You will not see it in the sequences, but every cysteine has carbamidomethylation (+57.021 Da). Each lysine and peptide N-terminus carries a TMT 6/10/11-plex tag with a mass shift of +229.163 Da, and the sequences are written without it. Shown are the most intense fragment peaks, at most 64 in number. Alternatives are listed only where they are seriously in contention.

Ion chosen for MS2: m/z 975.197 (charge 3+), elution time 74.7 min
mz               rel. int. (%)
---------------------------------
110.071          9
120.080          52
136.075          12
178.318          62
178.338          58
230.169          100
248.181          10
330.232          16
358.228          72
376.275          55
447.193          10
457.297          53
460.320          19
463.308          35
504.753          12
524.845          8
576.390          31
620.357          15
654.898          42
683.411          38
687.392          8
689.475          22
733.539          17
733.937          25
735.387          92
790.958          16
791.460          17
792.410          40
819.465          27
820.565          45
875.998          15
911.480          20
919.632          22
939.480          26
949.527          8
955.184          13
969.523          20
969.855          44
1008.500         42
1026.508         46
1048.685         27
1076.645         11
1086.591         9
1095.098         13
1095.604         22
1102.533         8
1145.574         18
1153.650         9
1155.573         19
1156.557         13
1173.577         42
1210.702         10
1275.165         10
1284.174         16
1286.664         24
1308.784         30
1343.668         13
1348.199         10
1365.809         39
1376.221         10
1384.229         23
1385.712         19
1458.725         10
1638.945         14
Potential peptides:
#1 QVYDGFSFIGNTGPYEVSKK	high
Modified residues: only the fixed ones
Calculated monoisotopic mass: 2922.5736 Da
Share of listed intensity explained: 76%
From protein: Translin-associated protein X (TSNAX, Q99598)
Species: Homo sapiens
Ions assigned:
230.169 → cleaved tag
735.387 → b4
358.228 → b1
376.275 → y1
457.297 → b2
120.080 → imm(F)
1026.508 → b7
820.565 → y3
969.855 → prec-NH3^3 iso1
1173.577 → b8
1008.500 → b7-H2O
654.898 → y7^2
792.410 → b5
1365.809 → y8
683.411 → y8^2
1308.784 → y7
819.465 → y11^2
1048.685 → y5
939.480 → b6
733.937 → y9^2
1286.664 → b9
919.632 → y4
1095.604 → y16^2 iso1
911.480 → a6
969.523 → prec-NH3^3
1155.573 → b8-H2O
460.320 → y4^2
1145.574 → a8
733.539 → y2
791.460 → y10^2 iso1
330.232 → a1
790.958 → y10^2
875.998 → y12^2
620.357 → b3
1095.098 → y16^2
1343.668 → b10
1156.557 → b8-NH3
136.075 → imm(Y)
1275.165 → y19-NH3^2
1086.591 → y16-NH3^2
524.845 → y5^2
949.527 → y13^2

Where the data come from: The sample derives from Homo sapiens. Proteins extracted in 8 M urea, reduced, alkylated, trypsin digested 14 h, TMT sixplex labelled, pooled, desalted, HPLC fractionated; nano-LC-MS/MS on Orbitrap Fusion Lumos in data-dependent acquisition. Sample details: material: cultured cells. Proteins were proteolysed with trypsin. Acquisition details: instrument Orbitrap Fusion Lumos, fragmentation HCD.